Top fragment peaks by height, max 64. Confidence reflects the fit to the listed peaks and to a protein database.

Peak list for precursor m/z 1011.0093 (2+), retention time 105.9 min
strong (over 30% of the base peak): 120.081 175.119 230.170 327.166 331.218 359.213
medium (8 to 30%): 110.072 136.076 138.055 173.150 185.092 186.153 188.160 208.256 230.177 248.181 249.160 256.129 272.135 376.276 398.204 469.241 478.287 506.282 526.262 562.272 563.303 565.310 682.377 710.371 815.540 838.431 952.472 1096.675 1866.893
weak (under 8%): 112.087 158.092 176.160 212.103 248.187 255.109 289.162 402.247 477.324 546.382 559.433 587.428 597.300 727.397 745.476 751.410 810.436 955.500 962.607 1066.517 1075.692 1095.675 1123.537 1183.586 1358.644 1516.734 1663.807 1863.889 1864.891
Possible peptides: {"(+229.16)-EFGFQNNGFSVYINR": 0.99}
Molecular formula: C90[13C]4H134N23[15N]O26; Calculated monoisotopic mass: 2020.0006 Da; Mass error: +1.7 ppm; Explained intensity: 54%; Bonds covered: 13 of 14; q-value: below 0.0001; Species: Homo sapiens; Precursor neutral mass: 2020.004 Da
Fragment matches: {"y1": 175.12, "y2": 289.16, "y3": 402.25, "y4": 565.31, "y6": 751.41, "y8": 955.50, "y10": 1183.59, "b1": 359.21, "b2": 506.28, "b3": 563.30, "b4": 710.37, "b5": 838.43, "b6": 952.47, "b7": 1066.52, "b8": 1123.54, "y1-NH3": 158.09, "y2-NH3": 272.14, "a1": 331.22, "a2": 478.29, "a4": 682.38, "a5": 810.44, "imm R-NH3": 112.09, "imm F": 120.08, "imm Y": 136.08, "tag ion": 230.17}

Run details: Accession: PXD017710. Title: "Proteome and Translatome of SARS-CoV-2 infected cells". Source organism: Homo sapiens. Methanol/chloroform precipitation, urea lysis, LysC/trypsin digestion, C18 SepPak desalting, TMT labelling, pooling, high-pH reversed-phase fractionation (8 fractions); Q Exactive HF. The sample: run type: fraction series; material: cells; fraction: 6. Proteins were proteolysed with trypsin. Recorded with HCD fragmentation (instrument: Q Exactive HF).